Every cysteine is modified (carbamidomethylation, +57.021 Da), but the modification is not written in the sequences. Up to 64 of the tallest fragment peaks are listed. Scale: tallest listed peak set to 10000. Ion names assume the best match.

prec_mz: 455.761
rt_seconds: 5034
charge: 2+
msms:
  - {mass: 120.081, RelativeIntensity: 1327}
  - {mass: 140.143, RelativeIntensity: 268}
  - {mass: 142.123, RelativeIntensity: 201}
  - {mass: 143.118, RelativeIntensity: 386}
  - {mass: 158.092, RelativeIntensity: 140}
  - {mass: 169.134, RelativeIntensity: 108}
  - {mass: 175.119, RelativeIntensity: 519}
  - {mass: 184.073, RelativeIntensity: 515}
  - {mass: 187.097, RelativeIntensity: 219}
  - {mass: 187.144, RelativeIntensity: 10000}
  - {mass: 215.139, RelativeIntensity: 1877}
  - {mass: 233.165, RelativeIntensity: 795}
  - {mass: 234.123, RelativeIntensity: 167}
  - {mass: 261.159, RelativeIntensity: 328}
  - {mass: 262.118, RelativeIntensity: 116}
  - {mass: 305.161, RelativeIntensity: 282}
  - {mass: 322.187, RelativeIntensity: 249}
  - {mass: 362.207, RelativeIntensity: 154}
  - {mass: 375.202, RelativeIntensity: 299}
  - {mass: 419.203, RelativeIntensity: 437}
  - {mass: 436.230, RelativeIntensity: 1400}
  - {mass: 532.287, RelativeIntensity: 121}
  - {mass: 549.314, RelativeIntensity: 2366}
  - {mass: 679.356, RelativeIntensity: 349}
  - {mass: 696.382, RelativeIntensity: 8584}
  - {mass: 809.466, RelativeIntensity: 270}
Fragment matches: Imm-F = 120.081; y1-NH3 = 158.092; y1 = 175.119; a2 = 187.144; b2 = 215.139; internal LF-CO = 233.165; internal NF-CO = 234.123; internal LF = 261.159; internal NF = 262.118; y2-NH3 = 305.161; y2 = 322.187; b3 = 362.207; internal FLN = 375.202; y3-NH3 = 419.203; y3 = 436.230; y4-NH3 = 532.287; y4 = 549.314; y5-NH3 = 679.356; y5 = 696.382; y6 = 809.466
Proposed sequence: TLFLNFR
Chance of being right: 0.99
Not ruled out: none
PTMs: none
Molecular formula: C44H67N11O10
Calculated mass: 909.5072 Da
Share of listed intensity explained: 95%
Cleavages seen: 6 of 6
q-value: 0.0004
Protein: Transcription initiation factor TFIID subunit 2 (A0A0F7SEJ3)
Residues: 59-65
Neutral mass: 909.507 Da
Order taken from the database: none

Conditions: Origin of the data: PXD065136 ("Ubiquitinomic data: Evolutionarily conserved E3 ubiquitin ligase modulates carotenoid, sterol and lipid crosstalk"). Sampled organism(s): Phaffia rhodozyma. The sample: strain: CBS 6938; material: cells; time: 12 h culture; extract: K-ε-GG ubiquitin remnant peptide enrichment. The proteins had been digested by trypsin. Instrument: Q Exactive HF-X; fragmentation: HCD.